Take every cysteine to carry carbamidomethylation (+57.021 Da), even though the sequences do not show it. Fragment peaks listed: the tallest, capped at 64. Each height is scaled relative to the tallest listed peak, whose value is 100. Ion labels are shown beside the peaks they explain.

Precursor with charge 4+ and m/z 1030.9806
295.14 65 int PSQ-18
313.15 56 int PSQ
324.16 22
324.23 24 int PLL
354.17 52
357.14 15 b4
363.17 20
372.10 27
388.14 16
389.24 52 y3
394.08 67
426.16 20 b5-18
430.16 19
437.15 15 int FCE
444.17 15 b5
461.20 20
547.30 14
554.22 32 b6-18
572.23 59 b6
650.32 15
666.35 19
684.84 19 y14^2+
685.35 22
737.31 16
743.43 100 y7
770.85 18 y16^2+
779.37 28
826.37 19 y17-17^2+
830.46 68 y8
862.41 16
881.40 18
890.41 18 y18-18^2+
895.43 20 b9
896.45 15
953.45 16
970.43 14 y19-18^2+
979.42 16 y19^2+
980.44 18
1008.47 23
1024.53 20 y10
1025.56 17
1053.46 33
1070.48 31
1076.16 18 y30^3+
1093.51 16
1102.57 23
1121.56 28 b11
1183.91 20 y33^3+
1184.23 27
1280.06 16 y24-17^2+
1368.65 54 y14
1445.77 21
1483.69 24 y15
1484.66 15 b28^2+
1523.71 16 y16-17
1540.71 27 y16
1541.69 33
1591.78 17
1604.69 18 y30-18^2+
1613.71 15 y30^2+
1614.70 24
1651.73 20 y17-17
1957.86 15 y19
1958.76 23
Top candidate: SGDPSQPLLPQ(deam)HSSLETQLFCEQGDGGTEGHSPSGILEK
Match confidence: unlikely
Next best: SGDPSQPLLPQHSSLETQ(deam)LFCEQGDGGTEGHSPSGILEK - unlikely; SGDPSQPLLPQHSSLETQLFCEQGDGGTEGHSPSGILEK selected as M+1 - unlikely; SGDPSQPLLPQHSSLETQLFCEQ(deam)GDGGTEGHSPSGILEK - unlikely

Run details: The digestion used trypsin. The spectra come from Q Exactive HF, and fragmentation was by HCD.